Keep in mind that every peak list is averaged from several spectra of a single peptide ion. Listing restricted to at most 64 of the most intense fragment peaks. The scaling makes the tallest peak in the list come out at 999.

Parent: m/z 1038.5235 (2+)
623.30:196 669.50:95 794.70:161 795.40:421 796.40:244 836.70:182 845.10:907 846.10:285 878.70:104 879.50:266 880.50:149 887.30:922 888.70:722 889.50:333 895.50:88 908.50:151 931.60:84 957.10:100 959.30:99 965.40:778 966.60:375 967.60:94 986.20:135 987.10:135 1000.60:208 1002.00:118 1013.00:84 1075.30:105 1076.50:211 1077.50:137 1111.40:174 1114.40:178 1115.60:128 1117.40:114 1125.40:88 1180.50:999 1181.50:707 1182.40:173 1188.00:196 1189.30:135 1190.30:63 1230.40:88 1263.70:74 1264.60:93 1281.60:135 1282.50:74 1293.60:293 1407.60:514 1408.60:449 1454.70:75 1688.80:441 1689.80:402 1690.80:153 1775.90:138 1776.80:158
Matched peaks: 623.30 (y5), 795.40 (y7 +GD), 908.50 (y8 +L), 965.40 (y9 +G), 1180.50 (y11 +SQ), 1293.60 (y12 +I), 1407.60 (y13 +N), 1688.80 (y16 +PAL), 845.10 (y16^2), 1775.90 (y17 +S), 888.70 (y17^2), 1111.40 (b10), 1281.60 (b12 +GL), 1076.50 (y10-17), 1263.70 (b12-18), 1264.60 (b12-17), 879.50 (b8-17 or y17-18^2), 796.40 (y7 iso1), 966.60 (y9 iso1), 1077.50 (y10-17 iso1), 1181.50 (y11 iso1), 1282.50 (b12 iso1), 1408.60 (y13 iso1), 1689.80 (y16 iso1), 1776.80 (y17 iso1)
Call: NWSPALNISQGLGDDFTLK
Match probability: 99%
Mods: none; Calculated mass: 2075.0324 Da; Intensity explained: 65%; Taxon: Escherichia coli; Residues the ladder does not order: N1-W2, P4-L6, S9-Q10, G13-D14, D15-K19

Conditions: The sample was obtained from Escherichia coli. Peptide fragmentation: CID. Fragments were measured at unit resolution, so match them within 0.5 m/z.